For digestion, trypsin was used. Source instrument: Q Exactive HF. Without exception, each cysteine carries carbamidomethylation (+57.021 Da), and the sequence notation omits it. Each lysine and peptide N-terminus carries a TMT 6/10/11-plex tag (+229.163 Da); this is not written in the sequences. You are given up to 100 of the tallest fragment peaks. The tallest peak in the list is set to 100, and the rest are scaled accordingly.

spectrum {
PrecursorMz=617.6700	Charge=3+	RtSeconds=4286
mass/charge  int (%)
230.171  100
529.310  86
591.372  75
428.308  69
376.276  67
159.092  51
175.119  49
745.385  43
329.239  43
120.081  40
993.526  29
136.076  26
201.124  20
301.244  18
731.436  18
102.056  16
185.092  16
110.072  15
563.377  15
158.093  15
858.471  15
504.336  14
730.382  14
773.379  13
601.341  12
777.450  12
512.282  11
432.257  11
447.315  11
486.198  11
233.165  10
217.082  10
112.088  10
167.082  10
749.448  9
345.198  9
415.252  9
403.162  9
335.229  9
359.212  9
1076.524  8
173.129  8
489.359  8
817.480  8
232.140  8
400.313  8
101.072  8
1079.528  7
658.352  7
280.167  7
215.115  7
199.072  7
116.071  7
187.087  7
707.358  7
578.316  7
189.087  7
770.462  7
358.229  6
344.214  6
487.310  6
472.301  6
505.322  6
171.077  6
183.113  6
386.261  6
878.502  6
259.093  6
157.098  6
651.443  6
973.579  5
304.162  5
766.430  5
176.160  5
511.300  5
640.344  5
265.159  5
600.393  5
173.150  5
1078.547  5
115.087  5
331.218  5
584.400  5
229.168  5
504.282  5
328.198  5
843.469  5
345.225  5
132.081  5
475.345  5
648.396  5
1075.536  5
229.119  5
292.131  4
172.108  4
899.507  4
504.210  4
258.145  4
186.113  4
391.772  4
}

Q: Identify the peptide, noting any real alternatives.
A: VVYWTDISEPSIGR
Conf.: 99%

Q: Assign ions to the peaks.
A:
  175.119 y(1)
  232.140 y(2)
  345.225 y(3)
  432.257 y(4)
  529.310 y(5)
  265.159 y(5)^2
  658.352 y(6)
  745.385 y(7)
  858.471 y(8)
  329.239 b(1)
  428.308 b(2)
  591.372 b(3)
  777.450 b(4)
  878.502 b(5)
  993.526 b(6)
  158.093 y(1)-NH3
  215.115 y(2)-NH3
  328.198 y(3)-NH3
  511.300 y(5)-H2O
  512.282 y(5)-NH3
  640.344 y(6)-H2O
  301.244 a(1)
  400.313 a(2)
  563.377 a(3)
  157.098 int PS-CO
  167.082 int PS-H2O
  173.129 int IS-CO
  183.113 int IS-H2O
  185.092 int PS
  189.087 int TD-CO
  199.072 int TD-H2O
  201.124 int IS
  217.082 int TD
  229.119 int DI
  258.145 int SIG
  403.162 int WTD
  102.056 immonium E
  112.088 immonium R-NH3
  136.076 immonium Y
  159.092 immonium W
  230.171 whole tag

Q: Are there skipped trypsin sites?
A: No site was missed.

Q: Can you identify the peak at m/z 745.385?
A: m/z 745.385 is due to y(7), that is, the last 7 residues (SEPSIGR), charge 1+.

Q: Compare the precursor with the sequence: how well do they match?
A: Expected m/z 617.6665; deviation +5.6 ppm.

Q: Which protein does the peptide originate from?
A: Nidogen-1 (Nid1, P10493), residues 989 to 1002.